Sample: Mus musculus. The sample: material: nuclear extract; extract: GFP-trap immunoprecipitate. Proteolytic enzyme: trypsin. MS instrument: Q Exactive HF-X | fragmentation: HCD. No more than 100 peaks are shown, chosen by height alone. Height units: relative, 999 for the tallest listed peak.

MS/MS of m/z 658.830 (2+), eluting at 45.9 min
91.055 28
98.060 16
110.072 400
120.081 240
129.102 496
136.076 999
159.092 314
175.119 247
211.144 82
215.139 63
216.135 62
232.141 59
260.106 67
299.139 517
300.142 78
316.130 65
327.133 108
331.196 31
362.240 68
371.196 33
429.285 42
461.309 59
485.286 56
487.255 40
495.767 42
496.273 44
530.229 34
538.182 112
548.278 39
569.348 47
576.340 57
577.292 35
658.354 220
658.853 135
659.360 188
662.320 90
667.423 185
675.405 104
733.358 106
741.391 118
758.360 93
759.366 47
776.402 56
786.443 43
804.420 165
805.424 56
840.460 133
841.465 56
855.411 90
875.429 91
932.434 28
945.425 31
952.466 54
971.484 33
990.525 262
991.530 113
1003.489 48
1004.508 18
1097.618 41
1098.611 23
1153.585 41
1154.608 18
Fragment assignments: y3 at 362.240 | y4 at 461.309 | y5 at 576.340 | y6 at 675.405 | y8 at 990.525 | y8++ at 495.767 | y9 at 1153.585 | y9++ at 577.292 | b2 at 327.133 | y1-H2O at 129.102 | y7-H2O at 786.443 | y8-NH3++ at 487.255 | a2 at 299.139 | internal-SK at 216.135 | internal-WE at 316.130 | internal-WEVD at 530.229 | imm(Y) at 136.076 | imm(W) at 159.092 | a2 iso1 at 300.142 | y8++ iso1 at 496.273 | y8 iso1 at 991.530
Candidate peptides:
* YYWEVDVSKK [high]
Modifications: none | Intensity explained: 49% | Cleavages seen: 6 of 9 | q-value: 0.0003 | From protein: Tripartite motif-containing protein 6 (Trim6, Q8BGE7) | Measured neutral mass: 1315.645 Da